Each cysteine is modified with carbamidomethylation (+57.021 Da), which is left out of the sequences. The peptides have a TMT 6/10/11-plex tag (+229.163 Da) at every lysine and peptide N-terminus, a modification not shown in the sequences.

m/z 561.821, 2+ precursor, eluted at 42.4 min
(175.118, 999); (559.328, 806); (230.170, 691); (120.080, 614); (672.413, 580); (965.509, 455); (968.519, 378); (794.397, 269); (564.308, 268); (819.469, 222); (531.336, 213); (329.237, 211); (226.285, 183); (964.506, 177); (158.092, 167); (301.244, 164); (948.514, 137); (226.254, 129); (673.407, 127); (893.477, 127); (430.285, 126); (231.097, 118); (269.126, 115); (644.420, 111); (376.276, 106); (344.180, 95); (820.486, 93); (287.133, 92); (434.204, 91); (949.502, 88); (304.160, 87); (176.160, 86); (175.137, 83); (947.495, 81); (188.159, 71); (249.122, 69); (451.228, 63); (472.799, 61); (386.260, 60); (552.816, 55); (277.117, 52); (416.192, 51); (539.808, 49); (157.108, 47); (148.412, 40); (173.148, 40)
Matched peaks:
175.12,y1 +R
304.16,y2 +E
451.23,y3 +F
564.31,y4 +I
794.40,y6 +TE
329.24,b1 +V
430.29,b2 +T
559.33,b3 +E
672.41,b4 +I
819.47,b5 +F
948.51,b6 +E
157.11,y1-H2O
158.09,y1-NH3
287.13,y2-NH3
434.20,y3-NH3
301.24,a1
531.34,a3
644.42,a4
552.82,p-H2O^2
231.10,internal-TE
249.12,internal-FE-CO
277.12,internal-FE
344.18,internal-TEI
120.08,imm. F
230.17,cleaved tag
Assignment: VTEIFER, 0.99
Monoisotopic mass: 1121.6284 Da
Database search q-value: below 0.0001
Protein: TBC1 domain family member 22A (TBC1D22A, Q8WUA7)
Taxon: Homo sapiens
Precursor neutral mass: 1121.627 Da

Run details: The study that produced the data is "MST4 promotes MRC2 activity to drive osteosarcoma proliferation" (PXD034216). The sample derives from Homo sapiens. Sample details: strain: SaOS-2; material: osteosarcoma cells; tmt mix: MST4 overexpression and empty vector control, three replicates each. The digest was prepared with trypsin. The mass spectrometer used was Orbitrap Fusion, with HCD as the fragmentation method.